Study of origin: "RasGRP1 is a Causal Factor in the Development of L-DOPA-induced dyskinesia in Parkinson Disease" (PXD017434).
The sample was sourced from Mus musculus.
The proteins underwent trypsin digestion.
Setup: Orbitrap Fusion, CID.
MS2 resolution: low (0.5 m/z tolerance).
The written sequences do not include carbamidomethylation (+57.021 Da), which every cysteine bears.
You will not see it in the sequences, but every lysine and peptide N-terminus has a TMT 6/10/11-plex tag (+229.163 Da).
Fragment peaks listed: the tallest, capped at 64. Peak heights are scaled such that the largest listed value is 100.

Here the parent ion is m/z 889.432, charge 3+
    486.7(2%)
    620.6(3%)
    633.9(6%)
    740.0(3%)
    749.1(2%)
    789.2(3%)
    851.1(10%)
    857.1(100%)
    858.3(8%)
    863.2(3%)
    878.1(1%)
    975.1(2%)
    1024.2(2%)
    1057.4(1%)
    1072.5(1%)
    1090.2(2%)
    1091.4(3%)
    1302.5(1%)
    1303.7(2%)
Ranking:
1. ILVSSSRPQS(ph)PDHMSDASISSR	favoured
2. ILVSSS(ph)RPQSPDHMSDASISSR	outside chance
3. ILVS(ph)SSRPQSPDHMSDASISSR	outside chance
4. ILVSS(ph)SRPQSPDHMSDASISSR	outside chance
Source protein: Capping protein inhibiting regulator of actin like (Cracdl, E9Q3M9); Position in protein: 180-201
Labelled peaks for the first candidate: 486.7 = b(7)^2, 620.6 = y(6), 633.9 = b(10)-H3PO4^2, 740.0 = b(12)-H3PO4^2, 789.2 = b(12)^2, 857.1 = parent-H3PO4^3, 1302.5 = y(12)